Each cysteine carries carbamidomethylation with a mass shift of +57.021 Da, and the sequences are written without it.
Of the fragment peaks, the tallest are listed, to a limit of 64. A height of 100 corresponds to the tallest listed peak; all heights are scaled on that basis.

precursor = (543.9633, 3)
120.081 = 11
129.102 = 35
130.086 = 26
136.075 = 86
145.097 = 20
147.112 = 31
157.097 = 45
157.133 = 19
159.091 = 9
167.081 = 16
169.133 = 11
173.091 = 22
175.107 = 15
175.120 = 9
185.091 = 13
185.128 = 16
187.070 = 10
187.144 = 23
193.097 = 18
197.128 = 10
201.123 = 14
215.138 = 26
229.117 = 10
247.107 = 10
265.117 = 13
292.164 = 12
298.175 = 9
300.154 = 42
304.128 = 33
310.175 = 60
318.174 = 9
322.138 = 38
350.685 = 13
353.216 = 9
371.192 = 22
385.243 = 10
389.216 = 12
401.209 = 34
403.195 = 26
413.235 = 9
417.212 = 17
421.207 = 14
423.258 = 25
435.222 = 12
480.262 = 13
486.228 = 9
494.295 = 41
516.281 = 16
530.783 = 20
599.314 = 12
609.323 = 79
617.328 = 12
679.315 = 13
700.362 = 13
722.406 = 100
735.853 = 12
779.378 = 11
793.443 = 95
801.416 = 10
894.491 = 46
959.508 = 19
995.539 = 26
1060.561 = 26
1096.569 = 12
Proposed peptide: VGYTITTTALDALYK (0.99)
Molecular formula: C75H120N16O24; Mass error: +1.2 ppm; Matched intensity: 75%; Bonds covered: 11 of 14; Observed mass: 1628.868 Da; Stretches of unproven order: V1-G2, Y3-T4, I5-T6
Interpreted peaks: 129.102 (a2); 130.086 (y1-NH3); 136.075 (imm. Y); 145.097 (int(TA-CO)); 147.112 (y1); 157.097 (b2); 157.133 (int(AL-CO)); 173.091 (int(TA)); 185.128 (int(AL)); 187.070 (int(DA)); 187.144 (int(TI-CO)); 197.128 (int(TI-H2O)); 201.123 (int(LD-CO)); 215.138 (int(TI)); 229.117 (int(LD)); 247.107 (int(YT-H2O)); 265.117 (int(YT)); 292.164 (a3); 300.154 (int(ALD)); 304.128 (int(GYT-H2O)); 310.175 (y2); 322.138 (int(GYT)); 371.192 (int(ALDA)); 403.195 (b4-H2O); 413.235 (int(LDAL)); 421.207 (b4); 423.258 (y3); 435.222 (int(GYTI)); 494.295 (y4); 516.281 (b5-H2O); 609.323 (y5); 617.328 (b6-H2O); 722.406 (y6); 793.443 (y7); 894.491 (y8); 995.539 (y9)

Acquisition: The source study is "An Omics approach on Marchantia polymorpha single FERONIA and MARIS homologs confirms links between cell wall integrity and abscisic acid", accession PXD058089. The material is from Marchantia polymorpha. Recorded for this sample: run type: fraction series; material: thallus with rhizoids; pooled conditions: Tak-1, Tak-2, Mpfer-1, Mpmri-1; extract: strong cation exchange fractionation; fraction: SCX fraction 7. Enzymatic digestion was performed using trypsin. Instrument used: Q Exactive Plus. Fragmentation used: HCD.